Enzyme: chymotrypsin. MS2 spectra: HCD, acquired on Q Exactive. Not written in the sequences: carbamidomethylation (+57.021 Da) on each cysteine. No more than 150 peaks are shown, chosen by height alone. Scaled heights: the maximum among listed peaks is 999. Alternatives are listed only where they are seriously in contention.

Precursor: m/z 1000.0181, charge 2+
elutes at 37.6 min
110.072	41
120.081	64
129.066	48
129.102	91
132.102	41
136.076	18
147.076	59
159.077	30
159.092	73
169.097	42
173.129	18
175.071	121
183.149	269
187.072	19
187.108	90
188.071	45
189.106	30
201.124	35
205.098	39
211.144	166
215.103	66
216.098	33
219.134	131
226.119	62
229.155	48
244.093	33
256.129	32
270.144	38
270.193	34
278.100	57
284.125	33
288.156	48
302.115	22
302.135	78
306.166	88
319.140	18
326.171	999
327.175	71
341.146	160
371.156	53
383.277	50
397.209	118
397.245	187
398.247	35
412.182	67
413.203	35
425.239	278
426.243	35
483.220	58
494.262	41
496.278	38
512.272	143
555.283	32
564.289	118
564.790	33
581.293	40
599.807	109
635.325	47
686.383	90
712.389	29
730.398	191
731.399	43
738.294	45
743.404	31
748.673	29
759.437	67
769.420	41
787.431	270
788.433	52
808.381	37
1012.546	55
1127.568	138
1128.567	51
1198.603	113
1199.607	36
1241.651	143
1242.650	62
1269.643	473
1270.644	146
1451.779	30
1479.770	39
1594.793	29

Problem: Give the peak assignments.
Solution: 132.102 y1 +L, 219.134 y2 +S, 306.166 y3 +S, 730.398 y7, 270.193 b2 +RL, 383.277 b3 +L, 686.383 b6 +SSE, 787.431 b7 +T, 1012.546 b9 +PQ, 1127.568 b10 +D, 564.289 b10^2+, 1198.603 b11 +A, 599.807 b11^2+, 1269.643 b12 +A, 635.325 b12^2+, 1479.770 b14 +PI, 201.124 y2-18, 288.156 y3-18, 712.389 y7-18, 769.420 b7-18, 555.283 b10-18^2+, 759.437 a7, 1241.651 a12, 1451.779 a14, 284.125 int DVS-18, 302.135 int DVS, 326.171 int PID, 341.146 int PQD, 397.209 int APID, 412.182 int PQDA, 425.239 int PIDV, 483.220 int PQDAA, 512.272 int PIDVS, 327.175 int PID isotope, 426.243 int PIDV isotope, 564.790 b10^2+ isotope, 731.399 y7 isotope, 788.433 b7 isotope, 1128.567 b10 isotope, 1199.607 b11 isotope, 1242.650 a12 isotope, 1270.644 b12 isotope

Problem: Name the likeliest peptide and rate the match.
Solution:
  RLLSSETPQDAAPIDVSSL	99%

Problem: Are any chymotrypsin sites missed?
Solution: The enzyme failed to cut after L2 and L3, giving a count of 2.

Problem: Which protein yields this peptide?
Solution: VWFD domain-containing protein (A0A1I8H5S9), residues 667 to 685 (shared; other genes: 2).